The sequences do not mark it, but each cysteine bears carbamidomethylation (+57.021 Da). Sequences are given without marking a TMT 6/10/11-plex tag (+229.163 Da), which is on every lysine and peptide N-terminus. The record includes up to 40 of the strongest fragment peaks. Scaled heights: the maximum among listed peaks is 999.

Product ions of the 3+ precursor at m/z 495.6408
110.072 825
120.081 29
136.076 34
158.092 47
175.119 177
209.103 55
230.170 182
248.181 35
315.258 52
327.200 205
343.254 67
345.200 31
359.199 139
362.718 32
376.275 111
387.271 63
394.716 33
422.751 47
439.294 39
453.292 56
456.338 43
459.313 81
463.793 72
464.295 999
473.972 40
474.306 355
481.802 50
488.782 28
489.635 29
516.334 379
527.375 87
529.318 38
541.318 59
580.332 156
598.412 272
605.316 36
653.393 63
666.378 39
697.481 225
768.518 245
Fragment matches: 376.275 [y1 +K], 580.332 [y3 +GM[Oxidation]], 359.199 [y4(2+) +H], 394.716 [y5(2+) +A], 343.254 [b1 +I], 456.338 [b2 +L], 527.375 [b3 +A], 598.412 [b4 +A], 697.481 [b5 +V], 768.518 [b6 +A], 453.292 [b7(2+) +H], 481.802 [b8(2+) +G], 459.313 [y2-CH4SO], 516.334 [y3-CH4SO], 653.393 [y4-CH4SO], 327.200 [y4-CH4SO(2+)], 362.718 [y5-CH4SO(2+)], 315.258 [a1], 474.306 [precursor-CH4SO(3+)], 489.635 [precursor-H2O(3+)], 209.103 [internal-AH], 110.072 [immonium H], 230.170 [intact tag]
Best match: ILAAVAHGM[Oxidation]K, near certain, 99%
Monoisotopic mass: 1483.8951 Da
Precursor mass error: +3.7 ppm
Share of listed intensity explained: 67%
Cleavages seen: 9 of 9
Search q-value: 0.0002
Source protein: Lon protease (lon, A0A6P1ZFG2)
Position in protein: 754-763

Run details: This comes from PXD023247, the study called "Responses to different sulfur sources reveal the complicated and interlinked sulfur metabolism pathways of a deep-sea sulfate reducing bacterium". Taxon: Oceanidesulfovibrio marinus. Recorded for this sample: run type: fraction series; strain: CS1; material: cells. The proteins had been digested by trypsin. How were the spectra acquired? On Q Exactive Plus, using HCD.